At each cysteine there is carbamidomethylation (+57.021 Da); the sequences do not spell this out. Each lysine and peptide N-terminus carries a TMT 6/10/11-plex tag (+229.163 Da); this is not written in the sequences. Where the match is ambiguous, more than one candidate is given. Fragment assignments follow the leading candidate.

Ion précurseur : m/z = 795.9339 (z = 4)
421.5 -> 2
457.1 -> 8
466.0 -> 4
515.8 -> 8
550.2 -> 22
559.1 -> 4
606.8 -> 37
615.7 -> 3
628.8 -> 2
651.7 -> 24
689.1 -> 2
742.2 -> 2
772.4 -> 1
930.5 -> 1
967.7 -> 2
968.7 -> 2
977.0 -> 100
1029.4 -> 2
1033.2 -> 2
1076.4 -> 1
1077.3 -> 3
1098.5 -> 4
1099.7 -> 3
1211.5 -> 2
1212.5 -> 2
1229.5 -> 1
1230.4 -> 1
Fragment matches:
515.8  b8^2
651.7  y15^3
977.0  y15^2
1029.4  b8
1098.5  b9-H2O
1211.5  b10-H2O
1212.5  b10-H2O+i
Best candidate: TWALASAVSIPEQDNIACTTPHVLK [fairly confident, 90%]
Mods: only the fixed ones; Chemical formula: C136[13C]8H232N34[15N]2O42S; Calculated monoisotopic mass: 3179.7055 Da; Organism: Mus musculus; Order not shown by the fragments: T1-V8, S9-I10, P11-K25

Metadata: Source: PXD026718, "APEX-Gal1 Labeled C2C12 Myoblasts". The sample was obtained from Mus musculus. Sample details: strain: C2C12; material: myoblast cells; treatment: APEX-galectin-1 proximity labeling; extract: streptavidin enrichment of biotinylated proteins. The sample was digested using trypsin. Run on Orbitrap Fusion, fragmented with CID. The fragment scans are low resolution (about ±0.5 m/z).